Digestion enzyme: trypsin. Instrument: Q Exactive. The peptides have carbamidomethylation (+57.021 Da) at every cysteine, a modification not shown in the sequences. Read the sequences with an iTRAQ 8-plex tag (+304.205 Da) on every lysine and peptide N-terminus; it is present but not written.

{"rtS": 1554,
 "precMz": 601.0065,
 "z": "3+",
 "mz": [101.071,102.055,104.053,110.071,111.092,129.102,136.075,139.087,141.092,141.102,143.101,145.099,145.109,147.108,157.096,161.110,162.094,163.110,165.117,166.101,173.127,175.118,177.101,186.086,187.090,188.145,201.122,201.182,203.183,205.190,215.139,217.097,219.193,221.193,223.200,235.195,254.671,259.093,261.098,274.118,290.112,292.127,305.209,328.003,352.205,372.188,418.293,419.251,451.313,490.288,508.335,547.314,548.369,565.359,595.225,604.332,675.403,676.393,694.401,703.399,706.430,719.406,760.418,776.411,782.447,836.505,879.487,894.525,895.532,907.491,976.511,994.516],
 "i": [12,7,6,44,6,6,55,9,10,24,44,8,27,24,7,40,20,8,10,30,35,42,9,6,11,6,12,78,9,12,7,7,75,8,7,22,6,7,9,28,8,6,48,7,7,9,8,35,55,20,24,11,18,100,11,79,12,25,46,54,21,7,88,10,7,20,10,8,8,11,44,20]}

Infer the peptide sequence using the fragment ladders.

The neutral mass is 1799.998 Da for the 3+ precursor at m/z 601.0065.

y series, reading in from the C-terminus, initial value water plus a proton (19.018):
y1 451.313: +432.295 = K(+304.21)
y2 508.335: +57.022 = G
y3 565.359: +57.024 = G
y4 694.401: +129.042 = E
y6 894.525: +200.124 = possibly L/I + S, or T + V (order not shown)
Delta mass, final y ion to intact peptide (MH+): 906.48 = an unread stretch

b ladder, read from the N-terminal end, beginning with a proton (1.007):
b1 419.251: +418.244 = N with the terminal +304.21
b2 490.288: +71.037 = A
b3 547.314: +57.026 = G
b4 604.332: +57.018 = G
b5 703.399: +99.067 = V
b6 760.418: +57.019 = G
b7 907.491: +147.073 = F
b8 994.516: +87.025 = S

The complement of y 694.401 lies 113.10 from b 994.516: L/I

The peptide comes out as NAGGVGFSLEGGK, calculated mass 1799.999 Da. Telling L from I takes more than these masses.

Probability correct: 99%
Assigned peaks: 102.055 (imm E), 186.086 (int AGG), 254.671 (y2++), 274.118 (int GFS-H2O), 292.127 (int GFS), 305.209 (intact tag), 419.251 (b1), 451.313 (y1), 490.288 (b2), 508.335 (y2), 547.314 (b3), 565.359 (y3), 604.332 (b4), 675.403 (a5), 676.393 (y4-H2O), 694.401 (y4), 703.399 (b5), 760.418 (b6), 879.487 (a7), 894.525 (y6), 895.532 (y6 isotope), 907.491 (b7), 976.511 (b8-H2O), 994.516 (b8)